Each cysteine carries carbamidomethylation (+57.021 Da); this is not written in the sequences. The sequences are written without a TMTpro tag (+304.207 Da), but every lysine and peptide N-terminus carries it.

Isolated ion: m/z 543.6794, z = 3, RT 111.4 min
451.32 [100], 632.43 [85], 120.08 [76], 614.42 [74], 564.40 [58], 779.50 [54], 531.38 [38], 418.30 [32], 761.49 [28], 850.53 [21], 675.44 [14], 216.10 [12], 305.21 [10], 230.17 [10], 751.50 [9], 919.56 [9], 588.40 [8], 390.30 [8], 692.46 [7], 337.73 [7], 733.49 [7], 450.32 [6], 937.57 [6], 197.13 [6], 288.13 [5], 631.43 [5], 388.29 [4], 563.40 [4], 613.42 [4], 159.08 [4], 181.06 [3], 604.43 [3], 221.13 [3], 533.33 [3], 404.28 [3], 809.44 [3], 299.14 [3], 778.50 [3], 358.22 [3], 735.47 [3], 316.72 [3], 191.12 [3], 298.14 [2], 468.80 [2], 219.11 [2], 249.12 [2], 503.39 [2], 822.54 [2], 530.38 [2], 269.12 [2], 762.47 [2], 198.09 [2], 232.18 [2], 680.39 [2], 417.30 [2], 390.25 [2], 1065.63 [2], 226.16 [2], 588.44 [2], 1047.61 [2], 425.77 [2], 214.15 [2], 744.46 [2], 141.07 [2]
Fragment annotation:
y1 +K	451.32
y1^2	226.16
y2 +L	564.40
y3 +Q	692.46
y4^2 +S	390.25
y5^2 +A	425.77
b1 +L	418.30
b2 +L	531.38
b3 +T	632.43
b4 +F	779.50
b5 +A	850.53
b6 +S	937.57
b7 +Q	1065.63
y3-NH3	675.44
y4-NH3	762.47
b3-H2O	614.42
b4-H2O	761.49
b6-H2O	919.56
b7-H2O	1047.61
a1	390.30
a2	503.39
a3	604.43
a4	751.50
a5	822.54
int AS-H2O	141.07
int AS	159.08
int FA-CO	191.12
int SQ-H2O	198.09
int SQ	216.10
int FA	219.11
int TF-CO	221.13
int TF	249.12
immonium F	120.08
tag ion	305.21
Sequences that fit:
1) LLTFASQLK	99%
Molecular formula: C64[13C]14H131N13[15N]4O19
Monoisotopic mass: 1628.0158 Da
Precursor error: +0.3 ppm
Share of listed intensity explained: 86%
Backbone bonds with an ion: 8 of 8
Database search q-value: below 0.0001
Order not shown by the fragments: none

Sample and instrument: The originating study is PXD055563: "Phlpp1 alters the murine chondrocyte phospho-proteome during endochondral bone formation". In terms of species, the sample is from Mus musculus. Recorded for this sample: material: chondrocytes; extract: total protein (unenriched); fraction: 06. Digested with trypsin. Note that the instrument was Orbitrap Fusion Lumos.